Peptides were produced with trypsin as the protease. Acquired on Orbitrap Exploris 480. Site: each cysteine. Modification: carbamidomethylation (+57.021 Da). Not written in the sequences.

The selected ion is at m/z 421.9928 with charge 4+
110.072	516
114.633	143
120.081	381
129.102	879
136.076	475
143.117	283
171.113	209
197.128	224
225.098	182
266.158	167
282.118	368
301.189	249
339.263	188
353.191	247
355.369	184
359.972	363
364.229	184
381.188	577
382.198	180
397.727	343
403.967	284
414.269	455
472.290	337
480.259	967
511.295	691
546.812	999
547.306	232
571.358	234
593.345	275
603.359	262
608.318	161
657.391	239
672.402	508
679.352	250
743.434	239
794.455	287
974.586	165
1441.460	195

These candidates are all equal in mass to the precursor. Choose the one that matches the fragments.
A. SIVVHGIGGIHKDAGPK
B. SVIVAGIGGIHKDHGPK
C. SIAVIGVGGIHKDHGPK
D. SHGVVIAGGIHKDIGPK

SHGVVIAGGIHKDIGPK, option D.

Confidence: very strong
Labelled peaks: 546.812: y11²⁺ | 480.259: b5 | 129.102: y1-H2O | 511.295: y10²⁺ | 381.188: b4 | 110.072: imm. H | 414.269: y4 | 282.118: b3 | 397.727: y7²⁺ | 794.455: y7 | 143.117: internal GI-CO | 593.345: b6 | 603.359: y12²⁺ | 301.189: y3 | 353.191: a4 | 657.391: y6 | 171.113: internal GI | 225.098: b2